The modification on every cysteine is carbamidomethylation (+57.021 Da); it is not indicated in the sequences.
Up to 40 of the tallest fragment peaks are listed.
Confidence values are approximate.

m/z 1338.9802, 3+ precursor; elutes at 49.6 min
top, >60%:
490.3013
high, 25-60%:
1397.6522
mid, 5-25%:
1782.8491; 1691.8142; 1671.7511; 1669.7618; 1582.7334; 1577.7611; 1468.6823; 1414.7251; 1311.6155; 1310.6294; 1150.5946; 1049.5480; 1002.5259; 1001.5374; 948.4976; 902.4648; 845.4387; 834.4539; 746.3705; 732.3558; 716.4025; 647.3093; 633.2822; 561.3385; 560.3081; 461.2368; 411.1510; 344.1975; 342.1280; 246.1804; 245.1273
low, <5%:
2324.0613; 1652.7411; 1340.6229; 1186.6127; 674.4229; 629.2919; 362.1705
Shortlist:
1) GDIPTYVVGVNADLYNPDESIISNASCTTNCLAPFVK [0.99]
Formula: C175H272N44O60S2; Protein match: Glyceraldehyde-3-phosphate dehydrogenase (NbGAPDH-A, A0A0A8IBT8); Position in protein: 192-228; Measured neutral mass: 4013.919 Da
Marked peaks:
  245.1273 internal-PF
  246.1804 y2
  342.1280 internal-PDE
  344.1975 internal-PFV
  362.1705 internal-PTY
  461.2368 internal-PTYV
  490.3013 y4
  560.3081 internal-PTYVV
  561.3385 y5
  629.2919 b6-H2O
  647.3093 b6
  674.4229 y6
  746.3705 b7
  834.4539 y7
  845.4387 b8
  902.4648 b9
  948.4976 y8
  1001.5374 b10
  1049.5480 y9
  1150.5946 y10
  1186.6127 b12
  1310.6294 y11
  1397.6522 y12
  1414.7251 b14
  1468.6823 y13
  1577.7611 b15
  1582.7334 y14
  1652.7411 y15-NH3
  1669.7618 y15
  1691.8142 b16
  1782.8491 y16
  2324.0613 y21

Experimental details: Organism: Nicotiana benthamiana. Digested with trypsin. Instrument and fragmentation method: Q Exactive, HCD.